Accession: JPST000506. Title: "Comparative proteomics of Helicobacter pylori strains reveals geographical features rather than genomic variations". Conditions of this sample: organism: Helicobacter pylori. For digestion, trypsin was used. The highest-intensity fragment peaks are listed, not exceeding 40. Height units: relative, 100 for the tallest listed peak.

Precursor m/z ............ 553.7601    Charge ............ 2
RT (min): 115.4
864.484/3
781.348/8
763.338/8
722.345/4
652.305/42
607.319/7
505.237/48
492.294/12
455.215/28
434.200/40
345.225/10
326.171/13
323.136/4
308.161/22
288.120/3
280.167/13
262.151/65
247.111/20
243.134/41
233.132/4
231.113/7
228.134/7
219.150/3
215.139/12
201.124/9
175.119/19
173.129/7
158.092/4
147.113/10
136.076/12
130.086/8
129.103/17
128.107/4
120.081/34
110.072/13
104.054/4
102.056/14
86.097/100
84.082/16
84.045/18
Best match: (-17.03)-QTLEFAGDSR (very high)
Elemental formula: C47H71N13O18
Calculated mass: 1105.5040 Da
Precursor error: +1.5 ppm
Explained intensity: 72%
Bond coverage: 6 of 9
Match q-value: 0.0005
Precursor neutral mass: 1105.506 Da
Stretches of unproven order: Q1-L3, G7-D8
Ions assigned: [(86.097, "immonium L/I"), (262.151, "y2"), (505.237, "y5"), (652.305, "y6"), (243.134, "int. LE"), (434.200, "y4"), (120.081, "immonium F"), (455.215, "b4"), (308.161, "b3-H2O"), (175.119, "y1"), (84.045, "a1"), (102.056, "immonium E"), (326.171, "b3"), (215.139, "int. TL"), (781.348, "y7"), (763.338, "y7-H2O"), (158.092, "y1-NH3")]